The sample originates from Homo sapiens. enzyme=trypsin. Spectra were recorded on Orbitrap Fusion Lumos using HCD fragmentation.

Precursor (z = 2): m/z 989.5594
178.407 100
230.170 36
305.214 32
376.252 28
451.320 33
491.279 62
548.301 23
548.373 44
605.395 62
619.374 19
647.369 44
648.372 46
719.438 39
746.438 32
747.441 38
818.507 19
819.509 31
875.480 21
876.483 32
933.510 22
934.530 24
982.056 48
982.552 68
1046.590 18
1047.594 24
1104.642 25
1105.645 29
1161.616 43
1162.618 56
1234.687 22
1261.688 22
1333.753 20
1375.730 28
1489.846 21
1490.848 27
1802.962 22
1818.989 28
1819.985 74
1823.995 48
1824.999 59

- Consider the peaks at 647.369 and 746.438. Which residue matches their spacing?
  The two peaks differ by 99.069; this matches valine (V), residue mass 99.068.

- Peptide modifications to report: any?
  Modified: yes (a TMTpro tag on the N-terminus and a TMTpro tag on K14).

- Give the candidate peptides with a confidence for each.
  [TMTpro]-ADGVVEGIDVNGPK[TMTpro]
P(correct): 0.99

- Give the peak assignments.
  305.214 [tag ion], 376.252 [b1], 451.320 [y1], 491.279 [b2], 548.301 [b3], 548.373 [y2], 605.395 [y3], 619.374 [a4], 647.369 [b4], 719.438 [y4], 746.438 [b5], 818.507 [y5], 875.480 [b6]

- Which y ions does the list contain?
  y1, y2, y3, y4 and y5.

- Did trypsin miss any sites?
  None present.

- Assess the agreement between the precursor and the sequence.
  Computed m/z 989.5587, giving +0.7 ppm error.